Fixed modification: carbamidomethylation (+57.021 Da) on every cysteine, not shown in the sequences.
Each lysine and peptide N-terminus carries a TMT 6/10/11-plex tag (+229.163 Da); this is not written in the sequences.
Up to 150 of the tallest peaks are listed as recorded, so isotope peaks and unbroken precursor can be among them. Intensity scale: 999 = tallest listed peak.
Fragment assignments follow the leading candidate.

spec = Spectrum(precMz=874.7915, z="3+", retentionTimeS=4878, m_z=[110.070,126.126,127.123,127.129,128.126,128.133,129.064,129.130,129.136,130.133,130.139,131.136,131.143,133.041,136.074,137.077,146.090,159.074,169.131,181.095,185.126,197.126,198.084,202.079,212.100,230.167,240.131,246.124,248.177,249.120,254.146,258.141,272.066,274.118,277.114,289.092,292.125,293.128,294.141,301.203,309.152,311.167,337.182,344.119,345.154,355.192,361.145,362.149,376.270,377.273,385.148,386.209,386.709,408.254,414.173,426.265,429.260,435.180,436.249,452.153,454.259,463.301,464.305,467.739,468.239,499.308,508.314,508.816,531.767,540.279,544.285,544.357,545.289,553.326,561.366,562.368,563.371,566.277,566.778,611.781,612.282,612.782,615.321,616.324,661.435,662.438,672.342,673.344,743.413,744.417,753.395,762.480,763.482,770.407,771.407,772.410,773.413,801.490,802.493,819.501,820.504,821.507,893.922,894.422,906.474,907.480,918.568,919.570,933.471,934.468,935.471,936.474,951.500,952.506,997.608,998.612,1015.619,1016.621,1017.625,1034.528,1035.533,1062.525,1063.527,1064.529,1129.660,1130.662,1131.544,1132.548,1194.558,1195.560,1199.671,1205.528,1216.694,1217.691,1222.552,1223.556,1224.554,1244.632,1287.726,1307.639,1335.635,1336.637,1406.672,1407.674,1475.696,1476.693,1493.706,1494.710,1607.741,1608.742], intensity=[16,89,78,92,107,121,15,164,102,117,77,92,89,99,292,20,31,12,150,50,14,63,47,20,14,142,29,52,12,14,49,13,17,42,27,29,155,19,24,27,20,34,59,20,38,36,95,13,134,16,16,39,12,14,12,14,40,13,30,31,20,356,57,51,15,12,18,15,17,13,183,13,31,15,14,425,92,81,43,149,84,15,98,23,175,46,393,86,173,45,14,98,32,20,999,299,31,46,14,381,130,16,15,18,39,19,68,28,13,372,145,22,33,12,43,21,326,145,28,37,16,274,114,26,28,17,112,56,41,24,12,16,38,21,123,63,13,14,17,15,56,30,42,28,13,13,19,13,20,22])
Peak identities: 376.270 y(1); 463.301 y(2); 562.368 y(3); 661.435 y(4); 762.480 y(5); 819.501 y(6); 918.568 y(7); 1015.619 y(8); 508.314 y(8)²⁺; 1129.660 y(9); 1216.694 y(10); 1287.726 y(11); 301.203 b(1); 429.260 b(2); 544.285 b(3); 615.321 b(4); 672.342 b(5); 771.407 b(6); 934.468 b(7); 1062.525 b(8); 1222.552 b(9); 1335.635 b(10); 1406.672 b(11); 1493.706 b(12); 1607.741 b(13); 544.357 y(3)-H2O; 801.490 y(6)-H2O; 997.608 y(8)-H2O; 499.308 y(8)-H2O²⁺; 1199.671 y(10)-NH3; 753.395 b(6)-H2O; 1205.528 b(9)-NH3; 1475.696 b(12)-H2O; 743.413 a(6); 906.474 a(7); 1034.528 a(8); 1194.558 a(9); 1307.639 a(10); 129.064 int(AG); 159.074 int(AS); 169.131 int(PV-CO); 185.126 int(LA); 197.126 int(PV); 202.079 int(SN); 212.100 int(NP); 240.131 int(VGT-H2O); 246.124 int(CL-CO); 254.146 int(PVG); 258.141 int(VGT); 274.118 int(CL); 289.092 int(QC); 292.125 int(YQ); 311.167 int(NPV); 345.154 int(CLA); 355.192 int(PVGT); 452.153 int(YQC); 454.259 int(PVGTV); 553.326 int(PVGTVV); 133.041 C(cam) immonium; 136.074 Y immonium; 230.167 cleaved tag; 126.126 reporter ion; 127.123 reporter ion; 127.129 reporter ion; 128.126 reporter ion; 128.133 reporter ion; 129.130 reporter ion; 129.136 reporter ion; 130.133 reporter ion; 130.139 reporter ion; 131.136 reporter ion; 131.143 reporter ion; 137.077 Y immonium iso1; 293.128 int(YQ) iso1; 377.273 y(1) iso1; 464.305 y(2) iso1; 508.816 y(8)²⁺ iso1; 545.289 b(3) iso1; 563.371 y(3) iso1; 616.324 b(4) iso1; 662.438 y(4) iso1; 673.344 b(5) iso1; 744.417 a(6) iso1; 763.482 y(5) iso1; 772.410 b(6) iso1; 773.413 b(6) iso2; 802.493 y(6)-H2O iso1; 820.504 y(6) iso1; 821.507 y(6) iso2; 907.480 a(7) iso1; 919.570 y(7) iso1; 935.471 b(7) iso1; 936.474 b(7) iso2; 998.612 y(8)-H2O iso1; 1016.621 y(8) iso1; 1017.625 y(8) iso2; 1035.533 a(8) iso1; 1063.527 b(8) iso1; 1064.529 b(8) iso2; 1130.662 y(9) iso1; 1195.560 a(9) iso1; 1217.691 y(10) iso1; 1223.556 b(9) iso1; 1224.554 b(9) iso2; 1336.637 b(10) iso1; 1407.674 b(11) iso1; 1476.693 b(12)-H2O iso1; 1494.710 b(12) iso1; 1608.742 b(13) iso1
Leading candidate: AQDAGVYQCLASNPVGTVVSK
Confidence in the match: high
PTMs: only the fixed ones | Formula: C108[13C]8H190N28[15N]2O36S | Calculated mass: 2621.3889 Da | Intensity explained: 87% | Backbone bonds with an ion: 20 of 20 | Organism: Mus musculus | Observed mass: 2621.353 Da | Order not fixed by the main ion series: none

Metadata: Material from Mus musculus was analysed. Sample details: run type: fraction series; material: striatum; mixed conditions: vehicle + L-dopa and sitagliptin + L-dopa; fraction: fraction 07. Digestion was done with trypsin. The fragmentation method was HCD, and the measurements were made on Orbitrap Exploris 240.